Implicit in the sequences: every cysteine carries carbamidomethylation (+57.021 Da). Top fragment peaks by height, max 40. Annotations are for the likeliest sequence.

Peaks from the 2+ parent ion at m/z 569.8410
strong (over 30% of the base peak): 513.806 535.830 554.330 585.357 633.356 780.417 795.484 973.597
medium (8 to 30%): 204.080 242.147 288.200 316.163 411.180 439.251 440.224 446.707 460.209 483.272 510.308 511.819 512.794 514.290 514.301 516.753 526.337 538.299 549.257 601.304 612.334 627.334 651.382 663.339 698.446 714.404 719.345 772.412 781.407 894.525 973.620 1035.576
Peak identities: int(PEIV) = 439.251, a5+ = 526.337, b5+ = 554.330, y5+ = 585.357, b6+ = 651.382, y6+ = 698.446, b7+ = 780.417, y7+ = 795.484
Interpretation: LFT[-18.0106]PLPEIVK
Certainty: 85%
Elemental formula: C57H91N11O13
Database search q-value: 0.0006
Precursor neutral mass: 1137.667 Da

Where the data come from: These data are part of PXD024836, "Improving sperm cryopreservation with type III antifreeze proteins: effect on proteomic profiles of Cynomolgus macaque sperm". Experimental condition: organism: Macaca fascicularis; material: sperm. The protease used was trypsin. Mass spectrometer used: timsTOF Pro.